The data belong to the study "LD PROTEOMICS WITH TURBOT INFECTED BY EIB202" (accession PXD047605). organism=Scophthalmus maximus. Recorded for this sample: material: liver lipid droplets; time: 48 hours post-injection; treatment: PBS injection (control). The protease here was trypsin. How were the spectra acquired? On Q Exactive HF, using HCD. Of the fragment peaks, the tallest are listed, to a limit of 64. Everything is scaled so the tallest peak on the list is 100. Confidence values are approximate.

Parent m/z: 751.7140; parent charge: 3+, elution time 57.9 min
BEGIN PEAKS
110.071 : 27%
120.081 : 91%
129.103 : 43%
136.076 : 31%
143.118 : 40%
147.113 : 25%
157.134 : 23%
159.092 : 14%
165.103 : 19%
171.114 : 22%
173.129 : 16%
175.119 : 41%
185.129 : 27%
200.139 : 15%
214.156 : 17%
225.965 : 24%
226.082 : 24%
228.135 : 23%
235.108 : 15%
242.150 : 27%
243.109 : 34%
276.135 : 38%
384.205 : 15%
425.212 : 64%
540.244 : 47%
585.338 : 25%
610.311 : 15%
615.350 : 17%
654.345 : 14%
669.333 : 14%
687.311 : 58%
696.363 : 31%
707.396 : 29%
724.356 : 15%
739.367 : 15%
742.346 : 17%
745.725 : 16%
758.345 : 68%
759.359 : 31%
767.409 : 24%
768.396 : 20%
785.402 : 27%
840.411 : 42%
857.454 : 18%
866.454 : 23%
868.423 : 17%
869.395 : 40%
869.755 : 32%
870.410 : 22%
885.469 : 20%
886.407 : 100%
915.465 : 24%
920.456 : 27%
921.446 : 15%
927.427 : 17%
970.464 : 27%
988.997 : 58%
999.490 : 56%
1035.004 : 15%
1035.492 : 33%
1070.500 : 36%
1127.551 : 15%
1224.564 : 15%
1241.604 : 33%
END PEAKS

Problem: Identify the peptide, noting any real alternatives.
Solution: QLANSLSAVQNQLQAFN(+0.98)SYR
Match confidence: near certain

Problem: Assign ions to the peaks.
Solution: immonium F (120.081); immonium Y (136.076); internal AV-CO (143.118); internal LA-CO (157.134); internal AV (171.114); y1 (175.119); internal LA (185.129); internal VQ-CO (200.139); a2 (214.156); internal VQ (228.135); b2 (242.150); internal QN (243.109); y3 (425.212); y4 (540.244); y5 (687.311); b7-H2O (696.363); y6 (758.345); b8-H2O (767.409); b8-NH3 (768.396); y7 (886.407); y8 (999.490); y9 (1127.551); y10-NH3 (1224.564); y10 (1241.604)

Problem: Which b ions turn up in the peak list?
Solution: b2.

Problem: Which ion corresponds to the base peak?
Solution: m/z 886.407 is y7: the last 7 residues (QAFNSYR), charge 1+.